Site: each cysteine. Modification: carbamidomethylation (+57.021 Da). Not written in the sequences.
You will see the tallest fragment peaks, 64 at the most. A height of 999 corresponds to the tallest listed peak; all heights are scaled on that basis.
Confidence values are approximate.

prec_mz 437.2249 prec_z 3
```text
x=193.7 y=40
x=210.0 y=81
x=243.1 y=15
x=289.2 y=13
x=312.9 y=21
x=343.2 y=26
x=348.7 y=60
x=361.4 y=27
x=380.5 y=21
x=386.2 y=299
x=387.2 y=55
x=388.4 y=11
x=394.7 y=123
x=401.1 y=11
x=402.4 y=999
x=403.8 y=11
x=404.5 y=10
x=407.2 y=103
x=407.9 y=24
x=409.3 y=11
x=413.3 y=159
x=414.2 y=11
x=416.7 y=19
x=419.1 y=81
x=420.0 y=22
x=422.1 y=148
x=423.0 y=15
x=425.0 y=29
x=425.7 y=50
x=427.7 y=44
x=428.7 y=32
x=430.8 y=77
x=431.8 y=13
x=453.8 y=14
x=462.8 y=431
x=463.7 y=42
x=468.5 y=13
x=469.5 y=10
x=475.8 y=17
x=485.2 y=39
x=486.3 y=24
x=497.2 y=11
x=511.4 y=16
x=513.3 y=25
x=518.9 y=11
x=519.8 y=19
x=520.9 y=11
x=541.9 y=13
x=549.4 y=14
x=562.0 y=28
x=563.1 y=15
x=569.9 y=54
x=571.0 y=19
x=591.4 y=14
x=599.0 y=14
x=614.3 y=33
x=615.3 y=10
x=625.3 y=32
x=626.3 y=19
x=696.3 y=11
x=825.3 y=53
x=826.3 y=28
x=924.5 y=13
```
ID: RGAPGGEAEVPGGR - 0.99
Elemental formula: C53H88N20O19
Theoretical neutral mass: 1308.6535 Da
Error: -0.4 ppm
Matched intensity: 40%
Bond coverage: 6 of 13
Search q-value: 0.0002
Stretches of unproven order: R1-A3, P4-G6, P11-R14
Explained peaks: 193.7 y4²⁺, 343.2 y7²⁺, 348.7 b8²⁺, 386.2 y4, 387.2 y4+i, 407.9 y8²⁺, 413.3 b9²⁺, 422.1 b5-NH3, 423.0 b5-NH3+i, 462.8 b10²⁺, 485.2 y5, 513.3 y11²⁺, 614.3 y6, 615.3 y6+i, 625.3 b7, 825.3 b9, 826.3 b9+i

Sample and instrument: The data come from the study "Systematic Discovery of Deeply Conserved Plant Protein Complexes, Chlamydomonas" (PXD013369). Derived from Chlamydomonas reinhardtii. Experimental condition: run type: fraction series; strain: UTEX 2337 (cell wall-less); material: whole cells; extract: nuclear extract (CelLytic PN kit); method: size exclusion fractionation (BioSep-SEC-s4000), Orbitrap Fusion; fraction: 14. The protease here was trypsin. Expect fragment mass errors of up to 0.5 m/z.